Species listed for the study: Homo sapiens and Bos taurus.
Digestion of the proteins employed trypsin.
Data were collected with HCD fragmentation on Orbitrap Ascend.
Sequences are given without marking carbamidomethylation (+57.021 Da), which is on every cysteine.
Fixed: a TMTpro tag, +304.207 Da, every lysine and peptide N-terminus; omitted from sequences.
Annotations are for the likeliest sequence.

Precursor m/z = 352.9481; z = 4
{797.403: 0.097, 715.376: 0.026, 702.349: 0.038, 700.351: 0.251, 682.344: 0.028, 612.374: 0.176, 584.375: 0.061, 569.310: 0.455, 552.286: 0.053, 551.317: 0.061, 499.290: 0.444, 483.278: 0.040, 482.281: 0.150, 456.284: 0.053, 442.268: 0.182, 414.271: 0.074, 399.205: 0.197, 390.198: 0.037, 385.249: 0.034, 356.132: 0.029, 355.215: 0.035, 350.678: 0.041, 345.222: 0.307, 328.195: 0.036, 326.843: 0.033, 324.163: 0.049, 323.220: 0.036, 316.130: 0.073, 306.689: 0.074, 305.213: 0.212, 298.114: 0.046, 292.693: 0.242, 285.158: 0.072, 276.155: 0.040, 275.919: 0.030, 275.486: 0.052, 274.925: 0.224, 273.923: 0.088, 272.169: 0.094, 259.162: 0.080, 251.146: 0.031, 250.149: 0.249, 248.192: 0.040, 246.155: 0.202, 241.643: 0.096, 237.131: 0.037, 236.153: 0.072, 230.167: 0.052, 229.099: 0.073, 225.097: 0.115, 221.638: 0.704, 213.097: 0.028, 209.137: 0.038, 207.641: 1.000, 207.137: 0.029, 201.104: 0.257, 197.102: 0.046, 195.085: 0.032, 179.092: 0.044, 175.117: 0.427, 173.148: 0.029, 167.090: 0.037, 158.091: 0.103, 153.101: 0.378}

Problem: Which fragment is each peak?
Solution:
- y_1+, 175.117
- y_2+, 246.155
- y_3+, 345.222
- y_4+, 482.281
- y_4++, 241.643
- y_5+, 569.310
- y_5++, 285.158
- y_6+, 700.351
- y_6++, 350.678
- y_7+, 797.403
- y_7++, 399.205
- b_1+, 442.268
- b_1++, 221.638
- b_2+, 499.290
- b_2++, 250.149
- b_3+, 612.374
- b_3++, 306.689
- b_4++, 355.215
- y_1-NH3+, 158.091
- y_3-NH3+, 328.195
- y_5-NH3+, 552.286
- y_5-H2O++, 276.155
- y_6-H2O+, 682.344
- y_7-H2O++, 390.198
- a_1+, 414.271
- a_3+, 584.375
- int(SH-CO), 197.102
- int(PM-CO), 201.104
- int(HV-CO), 209.137
- int(SH), 225.097
- int(PM), 229.099
- int(HV), 237.131
- int(PMS), 316.130
- int(SHV), 324.163
- tag ion, 305.213

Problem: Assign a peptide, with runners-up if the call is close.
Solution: HGIPMSHVAR - high

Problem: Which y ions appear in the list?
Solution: y1, y2, y3, y4, y5, y6 and y7.